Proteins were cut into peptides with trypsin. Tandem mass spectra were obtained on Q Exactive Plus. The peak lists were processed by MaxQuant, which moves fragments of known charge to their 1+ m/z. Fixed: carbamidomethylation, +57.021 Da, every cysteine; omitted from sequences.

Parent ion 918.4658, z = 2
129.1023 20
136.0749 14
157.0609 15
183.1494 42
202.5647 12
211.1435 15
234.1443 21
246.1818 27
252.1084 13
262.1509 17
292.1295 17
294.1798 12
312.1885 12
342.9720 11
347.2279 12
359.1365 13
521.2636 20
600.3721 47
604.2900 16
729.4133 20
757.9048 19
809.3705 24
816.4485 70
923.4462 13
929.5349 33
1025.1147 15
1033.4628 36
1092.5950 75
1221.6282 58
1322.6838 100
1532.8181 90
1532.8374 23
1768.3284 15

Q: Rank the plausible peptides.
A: SSEPLTEYLSEGPTVVK
Estimated probability: 99%
Not ruled out: none found

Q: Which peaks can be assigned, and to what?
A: 1322.6838 -> y12, 1532.8181 -> y14, 1092.5950 -> y10, 816.4485 -> y8, 1221.6282 -> y11, 600.3721 -> y6, 183.1494 -> PL-CO internal, 929.5349 -> y9, 246.1818 -> y2, 129.1023 -> y1-H2O, 729.4133 -> y7, 757.9048 -> y14-H2O++, 157.0609 -> b2-H2O, 211.1435 -> PL internal, 136.0749 -> imm(Y)

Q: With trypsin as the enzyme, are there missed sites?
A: Zero missed sites.

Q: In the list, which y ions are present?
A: y2, y6, y7, y8, y9, y10, y11, y12 and y14.